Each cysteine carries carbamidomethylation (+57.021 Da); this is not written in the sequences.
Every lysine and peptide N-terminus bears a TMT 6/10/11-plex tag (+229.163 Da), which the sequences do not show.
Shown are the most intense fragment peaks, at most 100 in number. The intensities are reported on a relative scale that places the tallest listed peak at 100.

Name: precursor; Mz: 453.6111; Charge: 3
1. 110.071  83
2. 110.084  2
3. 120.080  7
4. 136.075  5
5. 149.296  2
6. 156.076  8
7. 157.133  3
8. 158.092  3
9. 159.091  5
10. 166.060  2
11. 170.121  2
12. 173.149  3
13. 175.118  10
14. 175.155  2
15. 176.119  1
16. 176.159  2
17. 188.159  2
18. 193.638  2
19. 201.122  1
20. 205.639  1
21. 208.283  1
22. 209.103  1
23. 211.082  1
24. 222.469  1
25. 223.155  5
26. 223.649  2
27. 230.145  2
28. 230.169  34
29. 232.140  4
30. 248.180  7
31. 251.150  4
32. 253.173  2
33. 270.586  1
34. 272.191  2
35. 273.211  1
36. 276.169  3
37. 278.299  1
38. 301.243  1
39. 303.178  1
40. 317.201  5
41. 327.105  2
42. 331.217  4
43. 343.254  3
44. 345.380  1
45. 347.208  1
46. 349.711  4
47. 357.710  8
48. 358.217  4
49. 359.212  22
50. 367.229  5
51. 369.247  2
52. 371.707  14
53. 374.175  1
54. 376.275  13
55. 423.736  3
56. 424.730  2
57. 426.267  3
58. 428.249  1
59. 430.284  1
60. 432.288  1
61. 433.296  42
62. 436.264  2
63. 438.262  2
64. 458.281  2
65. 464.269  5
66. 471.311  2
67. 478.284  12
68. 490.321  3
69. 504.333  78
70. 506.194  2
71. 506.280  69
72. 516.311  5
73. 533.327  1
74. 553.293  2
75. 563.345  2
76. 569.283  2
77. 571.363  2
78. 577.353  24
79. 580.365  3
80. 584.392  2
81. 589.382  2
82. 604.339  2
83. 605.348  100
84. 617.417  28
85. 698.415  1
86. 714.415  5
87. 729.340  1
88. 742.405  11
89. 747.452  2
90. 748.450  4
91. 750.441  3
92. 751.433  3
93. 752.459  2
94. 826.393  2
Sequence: EFVHLAGK (99%)
Formula: C58[13C]8H105N13[15N]2O15 | Calculated mass: 1357.8124 Da | Error: -0.7 ppm | Intensity explained: 74% | Backbone bonds with an ion: 7 of 7 | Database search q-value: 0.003 | Residues whose order the peaks leave open: none
Explained peaks: H immonium 110.071; F immonium 120.080; internal-HL-CO 223.155; cleaved tag 230.169; internal-HL 251.150; a1 331.217; b1 359.212; b4^2 371.707; y1 376.275; b5^2 428.249; y2 433.296; a2 478.284; y3 504.333; b2 506.280; a3 577.353; b3 605.348; y4 617.417; a4 714.415; b4 742.405

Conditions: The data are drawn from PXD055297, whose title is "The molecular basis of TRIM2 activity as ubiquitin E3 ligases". Species listed for the study: Homo sapiens and Mus musculus. Sample conditions: method: TMT isobaric labelling, high pH reversed-phase fractionation, nanoLC-MS/MS DDA; fraction: fraction 3. The proteins underwent trypsin digestion. How were the ions fragmented? By HCD.